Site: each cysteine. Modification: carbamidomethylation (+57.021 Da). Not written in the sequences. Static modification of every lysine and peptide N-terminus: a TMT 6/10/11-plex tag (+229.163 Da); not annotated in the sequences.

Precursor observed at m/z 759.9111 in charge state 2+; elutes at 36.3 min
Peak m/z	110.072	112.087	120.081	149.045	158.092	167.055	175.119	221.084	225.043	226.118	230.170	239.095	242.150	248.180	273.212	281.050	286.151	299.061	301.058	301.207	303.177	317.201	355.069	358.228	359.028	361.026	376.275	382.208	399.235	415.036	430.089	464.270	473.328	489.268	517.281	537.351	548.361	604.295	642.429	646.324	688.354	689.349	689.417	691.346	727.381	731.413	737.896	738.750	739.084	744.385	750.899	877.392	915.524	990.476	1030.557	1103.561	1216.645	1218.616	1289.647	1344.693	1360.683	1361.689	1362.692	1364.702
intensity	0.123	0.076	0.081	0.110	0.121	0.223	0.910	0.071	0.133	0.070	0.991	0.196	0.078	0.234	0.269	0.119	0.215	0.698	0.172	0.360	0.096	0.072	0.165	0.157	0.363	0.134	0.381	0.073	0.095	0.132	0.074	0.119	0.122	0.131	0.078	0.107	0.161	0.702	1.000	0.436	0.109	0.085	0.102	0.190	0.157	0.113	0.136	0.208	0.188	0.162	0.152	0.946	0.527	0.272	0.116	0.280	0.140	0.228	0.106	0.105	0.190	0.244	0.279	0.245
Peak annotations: y5 (642.43), intact tag (230.17), b7 (877.39), y1 (175.12), b4 (604.30), y8 (915.52), b1 (301.21), b9 (1103.56), b8 (990.48), a1 (273.21), y11 (1218.62), y2-NH3 (286.15), b2 (358.23), p-H2O²⁺ (750.90), b10 (1216.65), b3 (489.27), y1-NH3 (158.09), y9 (1030.56), b11 (1344.69), y2 (303.18), y3-NH3 (399.24), internal LQ (242.15), imm R-NH3 (112.09)
Call: AGMDTGDILLQR
Confidence in the match: firm, 99%
Could also be: none
PTMs: only the fixed ones
Elemental formula: C61[13C]4H112N17[15N]O21S
Mass error: +0.1 ppm
Intensity explained: 53%
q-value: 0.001
Protein: Methionyl-tRNA formyltransferase (fmt, A0A6P1ZLD5)
Species: Oceanidesulfovibrio marinus
Observed mass: 1517.808 Da
Termini: one end was not made by the enzyme
Residues whose order the peaks leave open: T5-D7

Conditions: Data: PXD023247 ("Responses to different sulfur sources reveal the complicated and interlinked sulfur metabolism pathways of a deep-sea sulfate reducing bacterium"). Organism(s): Oceanidesulfovibrio marinus. Peptides were produced with trypsin as the protease. Spectra were acquired by HCD fragmentation; the instrument was Q Exactive Plus.